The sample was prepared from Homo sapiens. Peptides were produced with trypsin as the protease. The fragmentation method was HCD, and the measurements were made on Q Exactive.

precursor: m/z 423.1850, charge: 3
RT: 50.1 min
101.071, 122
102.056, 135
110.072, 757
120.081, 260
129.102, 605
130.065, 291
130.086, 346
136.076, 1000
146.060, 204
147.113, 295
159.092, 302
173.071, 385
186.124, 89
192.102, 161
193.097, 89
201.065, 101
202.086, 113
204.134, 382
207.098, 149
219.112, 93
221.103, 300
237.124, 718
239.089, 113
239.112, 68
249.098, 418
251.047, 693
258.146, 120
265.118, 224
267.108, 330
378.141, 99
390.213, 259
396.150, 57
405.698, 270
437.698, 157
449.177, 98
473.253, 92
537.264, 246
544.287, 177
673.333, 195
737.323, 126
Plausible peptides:
1. TYEHEAM[Oxidation]WGK	firm, 99%
Modified residues: oxidation on M7
Calculated monoisotopic mass: 1266.5339 Da
Cleavages seen: 6 of 9
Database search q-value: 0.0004
Organism: Homo sapiens
Measured neutral mass: 1266.533 Da
Peak assignments:
imm(Y): 136.076
imm(H): 110.072
a2: 237.124
y1-H2O: 129.102
int. EH-H2O: 249.098
y2: 204.134
y1-NH3: 130.086
int. EH: 267.108
imm(W): 159.092
y1: 147.113
y7-CH4SO(2+): 405.698
y3: 390.213
b2: 265.118
y6-CH4SO: 673.333
y5-CH4SO: 544.287
y7(2+): 437.698
imm(E): 102.056
y6: 737.323
int. EHE-H2O: 378.141
y4-CH4SO: 473.253
y2-H2O: 186.124
int. EH-CO: 239.112
int. EHE: 396.150